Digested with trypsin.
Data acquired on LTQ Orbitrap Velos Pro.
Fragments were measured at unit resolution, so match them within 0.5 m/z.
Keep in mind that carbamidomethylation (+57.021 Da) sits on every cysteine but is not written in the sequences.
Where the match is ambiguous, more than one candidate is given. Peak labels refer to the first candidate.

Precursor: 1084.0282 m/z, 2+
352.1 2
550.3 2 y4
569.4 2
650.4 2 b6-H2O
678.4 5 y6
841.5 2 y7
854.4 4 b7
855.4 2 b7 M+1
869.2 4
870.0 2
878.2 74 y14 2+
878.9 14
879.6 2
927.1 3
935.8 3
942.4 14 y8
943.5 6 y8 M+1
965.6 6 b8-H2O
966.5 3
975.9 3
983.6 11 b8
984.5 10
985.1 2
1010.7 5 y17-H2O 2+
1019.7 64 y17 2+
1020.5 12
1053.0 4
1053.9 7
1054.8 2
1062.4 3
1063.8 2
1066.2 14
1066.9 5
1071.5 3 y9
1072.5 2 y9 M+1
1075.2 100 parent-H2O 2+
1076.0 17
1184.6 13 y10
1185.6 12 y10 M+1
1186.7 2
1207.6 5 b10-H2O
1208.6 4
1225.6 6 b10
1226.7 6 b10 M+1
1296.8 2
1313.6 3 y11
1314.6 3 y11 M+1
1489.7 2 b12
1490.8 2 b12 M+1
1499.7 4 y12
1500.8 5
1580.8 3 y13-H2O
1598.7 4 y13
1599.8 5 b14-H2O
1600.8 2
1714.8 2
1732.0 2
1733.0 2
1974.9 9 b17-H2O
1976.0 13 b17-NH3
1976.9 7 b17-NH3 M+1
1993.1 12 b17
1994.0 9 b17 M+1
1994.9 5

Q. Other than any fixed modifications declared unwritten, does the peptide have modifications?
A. No, none.

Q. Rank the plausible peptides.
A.
* EAPDRVWELETYGALFDR - 0.99

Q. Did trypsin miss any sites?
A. 1, on the C-terminal side of R5.

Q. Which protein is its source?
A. Succinate dehydrogenase flavoprotein subunit (CAB90_00283, A0A2I7W3C4), residues 93 to 110 (other genes whose proteins hold it: 2).